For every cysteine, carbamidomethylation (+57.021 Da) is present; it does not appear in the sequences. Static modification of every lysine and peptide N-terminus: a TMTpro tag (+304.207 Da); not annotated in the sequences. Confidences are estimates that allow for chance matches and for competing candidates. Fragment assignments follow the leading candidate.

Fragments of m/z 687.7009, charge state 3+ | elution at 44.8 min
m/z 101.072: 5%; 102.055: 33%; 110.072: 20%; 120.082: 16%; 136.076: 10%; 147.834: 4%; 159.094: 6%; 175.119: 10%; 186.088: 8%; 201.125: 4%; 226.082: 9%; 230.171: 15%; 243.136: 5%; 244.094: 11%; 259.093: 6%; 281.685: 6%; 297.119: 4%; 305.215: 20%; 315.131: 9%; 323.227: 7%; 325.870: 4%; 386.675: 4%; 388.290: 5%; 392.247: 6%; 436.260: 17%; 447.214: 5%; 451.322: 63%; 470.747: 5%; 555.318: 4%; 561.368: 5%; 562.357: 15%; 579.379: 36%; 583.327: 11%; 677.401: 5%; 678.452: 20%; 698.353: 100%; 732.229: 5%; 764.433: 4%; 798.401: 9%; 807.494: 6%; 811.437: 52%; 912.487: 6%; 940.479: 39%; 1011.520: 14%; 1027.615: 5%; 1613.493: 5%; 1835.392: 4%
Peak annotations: 101.07 is imm Q | 102.06 is imm E | 120.08 is imm F | 186.09 is int AN | 226.08 is int NE-H2O | 243.14 is int LE | 244.09 is int NE | 259.09 is int EE | 297.12 is int EAN-H2O | 305.22 is whole tag | 315.13 is int EAN | 436.26 is b1 | 451.32 is y1 | 561.37 is y2-H2O | 562.36 is y2-NH3 | 579.38 is y2 | 583.33 is b2 | 678.45 is y3 | 698.35 is b3 | 807.49 is y4 | 811.44 is b4 | 912.49 is a5 | 940.48 is b5 | 1011.52 is b6
Rank 1: MFDLEANEEVQK
ID confidence: 99%
Calculated mass: 2060.0745 Da | Explained intensity: 77% | Bond coverage: 10 of 11 | Protein: A-type potassium channel modulatory protein DPP6 (Dpp6, Q9Z218) | Protein positions: 512-523 | Taxon: Mus musculus | Order not fixed by the main ion series: N7-E8

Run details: Organism of origin: Mus musculus. The sample: material: medial prefrontal cortex. The protein sample was treated with trypsin for digestion. Spectra from Orbitrap Fusion Lumos.